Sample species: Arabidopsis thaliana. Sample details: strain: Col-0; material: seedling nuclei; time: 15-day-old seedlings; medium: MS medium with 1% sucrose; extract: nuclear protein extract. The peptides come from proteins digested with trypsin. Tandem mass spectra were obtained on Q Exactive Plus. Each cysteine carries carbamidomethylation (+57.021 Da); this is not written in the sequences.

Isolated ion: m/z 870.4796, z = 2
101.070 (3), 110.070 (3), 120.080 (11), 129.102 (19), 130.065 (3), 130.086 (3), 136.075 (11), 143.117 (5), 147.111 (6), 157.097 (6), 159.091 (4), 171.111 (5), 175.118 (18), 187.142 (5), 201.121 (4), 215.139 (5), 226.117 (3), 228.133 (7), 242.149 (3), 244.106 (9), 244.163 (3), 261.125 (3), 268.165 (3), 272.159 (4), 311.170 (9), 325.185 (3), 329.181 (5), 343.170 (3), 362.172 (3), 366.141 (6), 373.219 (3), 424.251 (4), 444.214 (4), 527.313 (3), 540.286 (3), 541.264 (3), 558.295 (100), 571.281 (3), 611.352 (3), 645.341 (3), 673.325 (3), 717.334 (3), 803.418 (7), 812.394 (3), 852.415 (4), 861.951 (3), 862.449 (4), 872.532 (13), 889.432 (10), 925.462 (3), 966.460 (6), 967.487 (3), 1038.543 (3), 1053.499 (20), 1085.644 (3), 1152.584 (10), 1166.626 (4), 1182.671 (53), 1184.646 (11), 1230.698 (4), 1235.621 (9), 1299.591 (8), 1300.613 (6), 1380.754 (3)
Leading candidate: GWVTLQLIRDPTNAR
Confidence: 90%
Modifications: none | Theoretical neutral mass: 1738.9479 Da | Matched intensity: 49% | Bonds covered: 6 of 14 | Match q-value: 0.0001 | Neutral mass: 1738.945 Da | Order not fixed by the main ion series: G1-W2, T4-R9, P11-T12, N13-A14
Matched peaks:
101.070 3 Imm-Q
110.070 3 ?
120.080 11 ?
129.102 19 ?
130.065 3 ?
130.086 3 ?
136.075 11 ?
143.117 5 ?
147.111 6 ?
157.097 6 ?
159.091 4 Imm-W
171.111 5 ?
175.118 18 y1
187.142 5 int TL-CO
201.121 4 int VT
215.139 5 int TL
226.117 3 ?
228.133 7 ?
242.149 3 int LQ
244.106 9 b2
244.163 3 ?
261.125 3 ?
268.165 3 ?
272.159 4 ?
311.170 9 ?
325.185 3 ?
329.181 5 ?
343.170 3 b3
362.172 3 ?
366.141 6 ?
373.219 3 ?
424.251 4 ?
444.214 4 y4-NH3
527.313 3 ?
540.286 3 y5-H2O
541.264 3 y5-NH3
558.295 100 y5
571.281 3 ?
611.352 3 ?
645.341 3 ?
673.325 3 y6
717.334 3 ?
803.418 7 ?
812.394 3 y7-NH3
852.415 4 ?
861.951 3 prec-NH3^2
862.449 4 prec-NH3^2 M+1
872.532 13 ?
889.432 10 ?
925.462 3 y8-NH3
966.460 6 ?
967.487 3 ?
1038.543 3 y9-NH3
1053.499 20 ?
1085.644 3 ?
1152.584 10 ?
1166.626 4 y10-NH3
1182.671 53 b10
1184.646 11 ?
1230.698 4 ?
1235.621 9 ?
1299.591 8 ?
1300.613 6 ?
1380.754 3 b12